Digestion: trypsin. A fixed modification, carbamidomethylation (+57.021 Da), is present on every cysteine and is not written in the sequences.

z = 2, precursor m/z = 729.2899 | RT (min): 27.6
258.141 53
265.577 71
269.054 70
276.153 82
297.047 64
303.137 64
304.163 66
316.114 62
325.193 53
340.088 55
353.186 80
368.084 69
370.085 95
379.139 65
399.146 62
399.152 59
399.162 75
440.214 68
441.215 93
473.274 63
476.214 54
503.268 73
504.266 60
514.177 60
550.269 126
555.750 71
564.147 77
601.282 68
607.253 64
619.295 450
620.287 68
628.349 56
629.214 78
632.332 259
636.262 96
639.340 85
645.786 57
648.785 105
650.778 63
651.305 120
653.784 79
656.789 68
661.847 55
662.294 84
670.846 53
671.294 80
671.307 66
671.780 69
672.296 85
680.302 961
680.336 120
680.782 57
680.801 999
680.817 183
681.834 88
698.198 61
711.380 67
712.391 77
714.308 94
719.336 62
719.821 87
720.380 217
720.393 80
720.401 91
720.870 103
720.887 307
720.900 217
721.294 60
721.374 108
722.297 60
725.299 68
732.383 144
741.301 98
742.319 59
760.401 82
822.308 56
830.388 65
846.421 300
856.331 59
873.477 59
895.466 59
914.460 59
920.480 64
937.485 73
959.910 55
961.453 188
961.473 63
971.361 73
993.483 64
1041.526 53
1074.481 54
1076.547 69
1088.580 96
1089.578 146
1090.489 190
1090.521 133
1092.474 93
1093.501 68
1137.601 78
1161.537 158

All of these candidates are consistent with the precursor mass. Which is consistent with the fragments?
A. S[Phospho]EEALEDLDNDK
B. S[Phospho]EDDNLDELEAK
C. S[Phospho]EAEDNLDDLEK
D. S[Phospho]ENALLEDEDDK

C
Matching b and y ions: 4 for A, 3 for B, 11 for C and 3 for D.

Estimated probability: 0.99
Assignments:
680.801	prec-H3PO4^2 M+1
680.302	prec-H3PO4^2
619.295	y5
846.421	y7
1090.489	y9
961.453	y8
1161.537	y10
732.383	y6
741.301	b7-H3PO4
276.153	y2
971.361	b9-H3PO4
269.054	a2
368.084	b3
601.282	y5-H2O
297.047	b2
316.114	int(AED)
504.266	y4
514.177	b5-H3PO4
399.152	b4-H3PO4
856.331	b8-H3PO4
645.786	y11^2
340.088	a3
258.141	y2-H2O